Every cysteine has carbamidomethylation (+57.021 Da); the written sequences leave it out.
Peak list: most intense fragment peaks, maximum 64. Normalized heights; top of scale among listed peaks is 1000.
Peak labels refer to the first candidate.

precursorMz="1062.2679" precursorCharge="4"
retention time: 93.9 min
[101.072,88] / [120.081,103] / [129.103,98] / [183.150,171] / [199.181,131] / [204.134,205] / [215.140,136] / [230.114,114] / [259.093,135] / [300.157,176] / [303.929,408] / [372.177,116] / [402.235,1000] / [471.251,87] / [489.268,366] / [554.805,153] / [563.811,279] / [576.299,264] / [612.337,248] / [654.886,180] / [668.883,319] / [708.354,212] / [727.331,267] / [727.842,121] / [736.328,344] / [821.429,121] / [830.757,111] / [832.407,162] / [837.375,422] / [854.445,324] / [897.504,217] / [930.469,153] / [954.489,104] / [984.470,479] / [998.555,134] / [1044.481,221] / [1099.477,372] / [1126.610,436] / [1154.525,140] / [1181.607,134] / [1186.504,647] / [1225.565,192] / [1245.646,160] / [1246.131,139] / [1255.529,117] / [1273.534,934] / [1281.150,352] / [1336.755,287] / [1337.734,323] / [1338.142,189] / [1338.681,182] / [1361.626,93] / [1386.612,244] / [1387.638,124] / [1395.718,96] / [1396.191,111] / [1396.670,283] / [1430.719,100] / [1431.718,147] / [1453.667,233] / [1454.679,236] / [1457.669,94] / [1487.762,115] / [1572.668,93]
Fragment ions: 204.13 -> y2, 402.24 -> y4, 489.27 -> y5, 576.30 -> y6, 736.33 -> y7, 837.38 -> y8, 1099.48 -> y10, 1186.50 -> y11, 1273.53 -> y12, 1386.61 -> y13, 1457.67 -> y14, 1572.67 -> y15, 897.50 -> b8, 998.56 -> b9, 1126.61 -> b10, 563.81 -> b10++, 612.34 -> b11++, 1336.76 -> b12, 668.88 -> b12++, 1181.61 -> b22++, 1245.65 -> b23++, 830.76 -> b23+++, 1281.15 -> b24++, 854.45 -> b24+++, 930.47 -> b26+++, 1430.72 -> b27++, 129.10 -> y1-H2O, 471.25 -> y5-H2O, 1255.53 -> y12-H2O, 554.81 -> b10-H2O++, 199.18 -> a2, 215.14 -> int. IT, 230.11 -> int. TQ, 300.16 -> int. EGI, 101.07 -> immonium Q, 120.08 -> immonium F
What it could be:
1. LLEKNEGITQPLPDSPKPMGTDQAIDALSSDFTCSSPTGK: very high
Molecular formula: C181H293N47O66S2
Calculated monoisotopic mass: 4245.0457 Da
Error: -0.8 ppm
Cleavages seen: 20 of 39
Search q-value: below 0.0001
Protein's organism: Mus musculus
Observed mass: 4245.042 Da
Residues whose order the peaks leave open: L1-I8, P13-D22, D31-F32, P37-T38, G39-K40

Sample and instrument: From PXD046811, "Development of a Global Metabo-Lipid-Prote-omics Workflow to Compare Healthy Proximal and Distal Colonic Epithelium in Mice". In terms of species, the sample is from Mus musculus. Sample details: genotype: wild type; health: healthy. Cleavage enzyme: trypsin. Spectra were acquired by HCD fragmentation; the instrument was Q Exactive HF-X.